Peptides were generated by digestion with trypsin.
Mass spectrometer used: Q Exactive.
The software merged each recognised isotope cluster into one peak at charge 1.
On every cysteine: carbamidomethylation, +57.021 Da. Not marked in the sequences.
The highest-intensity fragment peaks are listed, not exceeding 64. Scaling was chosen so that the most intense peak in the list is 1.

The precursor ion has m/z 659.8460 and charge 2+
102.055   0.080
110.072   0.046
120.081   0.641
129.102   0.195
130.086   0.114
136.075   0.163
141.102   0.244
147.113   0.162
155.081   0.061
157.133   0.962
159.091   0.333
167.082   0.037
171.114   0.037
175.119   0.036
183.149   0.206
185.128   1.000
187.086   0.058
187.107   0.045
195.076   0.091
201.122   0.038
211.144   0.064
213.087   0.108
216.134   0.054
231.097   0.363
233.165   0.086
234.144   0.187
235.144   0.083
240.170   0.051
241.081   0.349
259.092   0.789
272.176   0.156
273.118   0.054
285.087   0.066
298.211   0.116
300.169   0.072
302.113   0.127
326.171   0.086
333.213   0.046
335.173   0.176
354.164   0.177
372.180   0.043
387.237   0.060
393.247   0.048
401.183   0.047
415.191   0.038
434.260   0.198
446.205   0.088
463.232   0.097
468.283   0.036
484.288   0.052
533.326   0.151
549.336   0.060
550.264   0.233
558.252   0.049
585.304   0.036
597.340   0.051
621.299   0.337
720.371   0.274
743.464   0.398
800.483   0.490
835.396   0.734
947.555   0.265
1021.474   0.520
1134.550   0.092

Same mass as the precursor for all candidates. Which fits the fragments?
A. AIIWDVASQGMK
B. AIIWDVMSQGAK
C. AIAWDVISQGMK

Answer: A, AIIWDVASQGMK.

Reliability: very high
Fragment matches:
b2	185.128
a2	157.133
y8	835.396
y9	1021.474
y6	621.299
W immonium	159.091
y7	720.371
y5	550.264
y1-H2O	129.102
y3	335.173
y1	147.113
internal IW-CO	272.176
internal WD	302.113
b3	298.211
y1-NH3	130.086
y4	463.232
y10	1134.550
y4-NH3	446.205
internal IW	300.169
internal SQG	273.118
b4	484.288
internal WDV	401.183
internal VA	171.114